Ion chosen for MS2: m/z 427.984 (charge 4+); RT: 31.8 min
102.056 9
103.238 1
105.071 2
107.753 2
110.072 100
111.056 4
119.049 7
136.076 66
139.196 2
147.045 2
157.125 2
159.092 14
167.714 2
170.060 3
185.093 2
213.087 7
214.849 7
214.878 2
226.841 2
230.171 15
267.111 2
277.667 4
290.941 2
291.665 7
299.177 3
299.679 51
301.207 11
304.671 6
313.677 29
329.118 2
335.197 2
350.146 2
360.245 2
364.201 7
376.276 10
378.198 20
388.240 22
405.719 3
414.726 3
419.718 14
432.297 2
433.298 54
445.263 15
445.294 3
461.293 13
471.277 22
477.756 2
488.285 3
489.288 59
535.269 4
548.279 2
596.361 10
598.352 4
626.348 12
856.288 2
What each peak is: 376.276 (y1), 433.298 (y2), 596.361 (y3), 301.207 (b1), 388.240 (b2), 489.288 (b3), 626.348 (b4), 313.677 (b4^2), 378.198 (b5^2), 471.277 (b3-18), 304.671 (b4-18^2), 419.718 (b6-18^2), 548.279 (b8-18^2), 360.245 (a2), 461.293 (a3), 598.352 (a4), 267.111 (internal-HE), 102.056 (Imm-E), 110.072 (Imm-H), 136.076 (Imm-Y), 159.092 (Imm-W), 230.171 (tag ion)
Ranking:
  [TMT6plex]-ASTHETWAYGK[TMT6plex] - 99%
PTMs: a TMT 6/10/11-plex tag on the N-terminus and a TMT 6/10/11-plex tag on K11 | Calculated monoisotopic mass: 1707.8986 Da | Intensity explained: 76% | Bonds covered: 8 of 10 | Protein's organism: Mus musculus | Neutral mass: 1707.907 Da

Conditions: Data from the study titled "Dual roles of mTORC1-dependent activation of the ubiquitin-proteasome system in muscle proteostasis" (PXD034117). The biological source of the sample is Mus musculus. Sample conditions: material: skeletal muscle. The peptides come from proteins digested with trypsin. MS/MS acquired on Q Exactive HF.